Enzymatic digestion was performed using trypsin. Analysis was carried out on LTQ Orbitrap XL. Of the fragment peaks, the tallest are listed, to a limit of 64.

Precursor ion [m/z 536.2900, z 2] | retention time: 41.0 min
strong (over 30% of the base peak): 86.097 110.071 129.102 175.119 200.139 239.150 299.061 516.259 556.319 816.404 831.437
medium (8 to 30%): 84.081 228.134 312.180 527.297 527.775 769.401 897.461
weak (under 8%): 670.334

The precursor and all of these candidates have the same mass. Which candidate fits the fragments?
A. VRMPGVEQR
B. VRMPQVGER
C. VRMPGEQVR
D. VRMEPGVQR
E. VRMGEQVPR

VRMEPGVQR (D). Matches (b and y ions) = 4 for A, 3 for B, 4 for C, 7 for D and 3 for E.

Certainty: confident, 99%
Fragment annotation: y1 175.119; internal-VQ-28 200.139; internal-VQ 228.134; b2-17 239.150; b4 516.259; parent-17^2 527.775; y5 556.319; b6 670.334; b7 769.401; y7 816.404; b8 897.461